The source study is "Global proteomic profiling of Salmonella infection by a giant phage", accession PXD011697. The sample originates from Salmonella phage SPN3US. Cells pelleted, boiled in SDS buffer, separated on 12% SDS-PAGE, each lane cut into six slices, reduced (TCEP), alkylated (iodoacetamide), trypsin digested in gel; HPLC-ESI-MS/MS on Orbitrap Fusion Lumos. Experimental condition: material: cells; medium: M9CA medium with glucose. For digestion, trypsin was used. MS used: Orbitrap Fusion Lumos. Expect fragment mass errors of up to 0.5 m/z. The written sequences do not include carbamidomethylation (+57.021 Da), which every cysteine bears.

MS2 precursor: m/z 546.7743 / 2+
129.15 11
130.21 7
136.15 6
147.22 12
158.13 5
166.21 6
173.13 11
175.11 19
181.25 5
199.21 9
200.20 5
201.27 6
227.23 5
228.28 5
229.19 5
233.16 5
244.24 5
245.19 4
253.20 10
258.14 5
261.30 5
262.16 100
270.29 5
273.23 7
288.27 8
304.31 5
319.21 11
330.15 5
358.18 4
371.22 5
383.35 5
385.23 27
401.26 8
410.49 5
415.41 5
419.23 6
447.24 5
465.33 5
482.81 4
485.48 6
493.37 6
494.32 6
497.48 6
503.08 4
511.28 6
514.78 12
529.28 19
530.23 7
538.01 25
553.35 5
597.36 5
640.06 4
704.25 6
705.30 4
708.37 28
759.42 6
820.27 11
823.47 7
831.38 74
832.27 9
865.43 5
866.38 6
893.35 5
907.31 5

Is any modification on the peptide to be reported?
No, none.

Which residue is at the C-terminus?
Arginine, R.

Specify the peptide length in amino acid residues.
Residue count: 9.

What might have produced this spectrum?
LRDPAYDSR [confident]

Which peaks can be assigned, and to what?
y1 at 175.11, y2 at 262.16, y6 at 708.37, b2 at 270.29, b3 at 385.23, b5 at 553.35, b7 at 831.38, y1-17 at 158.13, y2-18 at 244.24, b2-17 at 253.20, b4-17 at 465.33, precursor-18^2+ at 538.01, Y immonium at 136.15, b7 isotope at 832.27

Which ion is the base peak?
The ion observed at m/z 262.16 is y2. It represents the last 2 residues (SR), charge 1+.

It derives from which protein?
2TM domain-containing protein (SPN3US_0188, G5DET1), residues 58 to 66.

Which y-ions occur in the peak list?
y1, y2 and y6.

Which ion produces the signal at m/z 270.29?
mz=270.29; ion=b2; description=the first 2 residues (LR), charge 1+